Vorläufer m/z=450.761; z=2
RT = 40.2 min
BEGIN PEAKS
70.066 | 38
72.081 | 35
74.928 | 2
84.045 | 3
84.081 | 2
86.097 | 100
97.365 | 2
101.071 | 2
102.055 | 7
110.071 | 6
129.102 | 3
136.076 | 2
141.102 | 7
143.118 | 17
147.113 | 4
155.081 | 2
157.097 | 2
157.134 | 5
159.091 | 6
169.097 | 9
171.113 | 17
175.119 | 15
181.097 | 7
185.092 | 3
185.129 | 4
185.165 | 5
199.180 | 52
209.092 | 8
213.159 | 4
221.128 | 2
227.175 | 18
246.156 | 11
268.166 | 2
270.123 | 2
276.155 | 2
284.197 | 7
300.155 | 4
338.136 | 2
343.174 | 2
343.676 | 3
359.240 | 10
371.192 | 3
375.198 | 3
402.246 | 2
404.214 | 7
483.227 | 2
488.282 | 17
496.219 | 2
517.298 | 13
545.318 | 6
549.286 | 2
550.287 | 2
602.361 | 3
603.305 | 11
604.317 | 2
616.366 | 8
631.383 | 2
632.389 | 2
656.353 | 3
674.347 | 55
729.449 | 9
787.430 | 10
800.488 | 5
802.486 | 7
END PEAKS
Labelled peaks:
y1 175.119
y3 375.198
y4 488.282
y5 603.305
y6 674.347
y7 787.430
b2 227.175
a2 199.180
int(LA-CO) 157.134
int(LA) 185.129
int(LAD) 300.155
int(ADLA) 371.192
immonium E-H2O 84.045
immonium L/I 86.097
immonium E 102.055
Possible identities:
- LLADLAER | confident
Modifications: none
Calculated monoisotopic mass: 899.5076 Da
Intensity explained: 50%
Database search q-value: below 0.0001
Protein: Nitrite/sulfite reductase, hemoprotein beta-component, ferrodoxin domain protein (Pden_0655, A1AZS3)
Organism: Paracoccus denitrificans

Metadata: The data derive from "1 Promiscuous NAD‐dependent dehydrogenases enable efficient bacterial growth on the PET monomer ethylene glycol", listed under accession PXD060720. Sample species: Paracoccus denitrificans SD1. Sample details: material: cells. Proteins were proteolysed with trypsin. Fragment spectra were generated by HCD and measured on Orbitrap Exploris 480.